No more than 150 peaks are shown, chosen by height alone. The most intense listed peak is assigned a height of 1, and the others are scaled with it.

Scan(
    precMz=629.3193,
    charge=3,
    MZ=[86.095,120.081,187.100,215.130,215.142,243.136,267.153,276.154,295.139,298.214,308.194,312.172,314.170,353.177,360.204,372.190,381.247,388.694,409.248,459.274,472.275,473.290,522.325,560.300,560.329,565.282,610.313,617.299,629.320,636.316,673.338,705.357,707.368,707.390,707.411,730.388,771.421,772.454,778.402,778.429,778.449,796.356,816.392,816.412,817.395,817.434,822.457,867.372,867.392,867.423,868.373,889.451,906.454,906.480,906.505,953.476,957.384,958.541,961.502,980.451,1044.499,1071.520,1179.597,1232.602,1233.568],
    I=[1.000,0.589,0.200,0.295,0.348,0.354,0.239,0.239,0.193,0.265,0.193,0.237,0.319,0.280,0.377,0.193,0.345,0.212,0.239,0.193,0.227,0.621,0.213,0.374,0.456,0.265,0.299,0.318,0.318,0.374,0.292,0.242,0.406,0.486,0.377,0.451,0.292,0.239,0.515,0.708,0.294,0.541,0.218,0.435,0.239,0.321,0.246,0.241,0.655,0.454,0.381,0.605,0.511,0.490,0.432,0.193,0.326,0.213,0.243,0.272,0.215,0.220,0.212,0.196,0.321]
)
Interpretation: C[+57.0215]PPPLAC[+57.0215]ALQAFSLGQR
Est. probability: 99%
Mods: carbamidomethylation on C1 and carbamidomethylation on C7
Chemical formula: C82H132N24O23S2
Backbone bonds with an ion: 10 of 16
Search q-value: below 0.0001
Taxon: Homo sapiens
Neutral mass: 1884.936 Da
Fragment matches: y3 (360.204), y4 (473.290), y5 (560.329), y6 (707.390), y7 (778.429), y8 (906.480), b5 (565.282), b6 (636.316), b7 (796.356), b8 (867.392), b9 (980.451), b11 (1179.597), y8-NH3 (889.451), y11-H2O (1232.602), y11-NH3^2 (617.299), parent^3 (629.320), imm L/I (86.095), imm F (120.081)

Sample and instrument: The origin of the sample is Homo sapiens. Experimental condition: material: induced pluripotent stem cells; strain: 32R1-P32. Protease for the digest: trypsin. Recorded on TripleTOF 5600.